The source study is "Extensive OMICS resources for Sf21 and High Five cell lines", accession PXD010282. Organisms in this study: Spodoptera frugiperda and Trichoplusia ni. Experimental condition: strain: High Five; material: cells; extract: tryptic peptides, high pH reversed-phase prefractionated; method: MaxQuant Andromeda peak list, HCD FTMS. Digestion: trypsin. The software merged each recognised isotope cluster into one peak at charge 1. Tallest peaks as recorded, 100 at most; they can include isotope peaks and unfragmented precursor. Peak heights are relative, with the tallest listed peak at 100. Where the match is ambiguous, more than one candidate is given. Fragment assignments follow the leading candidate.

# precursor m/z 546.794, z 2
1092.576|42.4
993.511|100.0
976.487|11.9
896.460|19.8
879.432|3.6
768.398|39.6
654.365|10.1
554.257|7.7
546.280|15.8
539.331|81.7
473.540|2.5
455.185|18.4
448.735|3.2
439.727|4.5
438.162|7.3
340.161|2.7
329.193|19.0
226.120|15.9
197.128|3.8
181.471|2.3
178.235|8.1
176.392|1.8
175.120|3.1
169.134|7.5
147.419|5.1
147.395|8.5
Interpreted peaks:
- y1 +R, 175.120
- y3 +PG, 329.193
- y5 +PL, 539.331
- y6 +D, 654.365
- y7 +N, 768.398
- y8 +Q, 896.460
- y8++, 448.735
- y9 +P, 993.511
- b2 +VP, 197.128
- b5 +QND, 554.257
- y8-NH3, 879.432
- y8-H2O++, 439.727
- y9-NH3, 976.487
- a2, 169.134
- p, 1092.576
- PQ internal, 226.120
- PQN internal, 340.161
Sequence: VPQNDPLPGR
Confidence: near certain, 99%
Alternatives: none found
Chemical formula: C47H77N15O15 | Monoisotopic mass: 1091.5724 Da | Intensity explained: 84% | Bonds covered: 7 of 9 | Precursor neutral mass: 1091.573 Da | Residues whose order the peaks leave open: P6-L7, P8-G9